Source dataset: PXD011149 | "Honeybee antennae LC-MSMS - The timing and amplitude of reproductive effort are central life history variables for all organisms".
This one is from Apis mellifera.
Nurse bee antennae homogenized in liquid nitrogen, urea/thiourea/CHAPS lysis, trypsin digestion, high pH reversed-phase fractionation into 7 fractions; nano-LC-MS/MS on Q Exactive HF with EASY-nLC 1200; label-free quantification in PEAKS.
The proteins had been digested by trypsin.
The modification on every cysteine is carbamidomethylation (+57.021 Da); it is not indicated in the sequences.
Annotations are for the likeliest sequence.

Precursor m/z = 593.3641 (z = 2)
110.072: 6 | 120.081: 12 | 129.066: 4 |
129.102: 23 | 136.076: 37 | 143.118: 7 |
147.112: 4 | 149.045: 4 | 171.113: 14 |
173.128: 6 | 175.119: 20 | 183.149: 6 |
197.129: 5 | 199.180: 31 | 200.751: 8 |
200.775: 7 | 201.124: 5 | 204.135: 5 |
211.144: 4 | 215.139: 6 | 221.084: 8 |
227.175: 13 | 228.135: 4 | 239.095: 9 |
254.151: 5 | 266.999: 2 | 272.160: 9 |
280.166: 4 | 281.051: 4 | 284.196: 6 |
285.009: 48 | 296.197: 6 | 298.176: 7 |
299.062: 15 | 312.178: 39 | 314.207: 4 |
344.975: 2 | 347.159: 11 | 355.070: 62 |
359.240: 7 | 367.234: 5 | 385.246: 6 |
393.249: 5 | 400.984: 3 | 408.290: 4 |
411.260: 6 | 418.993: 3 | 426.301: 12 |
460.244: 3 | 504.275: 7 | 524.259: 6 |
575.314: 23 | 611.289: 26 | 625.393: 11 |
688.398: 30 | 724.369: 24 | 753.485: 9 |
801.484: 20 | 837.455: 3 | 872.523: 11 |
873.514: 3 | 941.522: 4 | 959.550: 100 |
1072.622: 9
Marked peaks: {"y1 +R": 175.119, "y3 +AI": 359.240, "y5 +SE": 575.314, "y6 +L": 688.398, "y7 +L": 801.484, "y8 +A": 872.523, "y9 +S": 959.550, "b2 +IL": 227.175, "b3 +S": 314.207, "b4 +A": 385.246, "b3-H2O": 296.197, "b4-H2O": 367.234, "a2": 199.180, "int. LSA-H2O": 254.151, "int. LSA": 272.160}
Ranking: {"ILSALLSEAIR": 0.99}
Modified residues: none
Formula: C53H96N14O16
Theoretical neutral mass: 1184.7129 Da
Mass error: +0.7 ppm
Intensity explained: 36%
Observed mass: 1184.714 Da
Order not shown by the fragments: S7-E8, A9-I10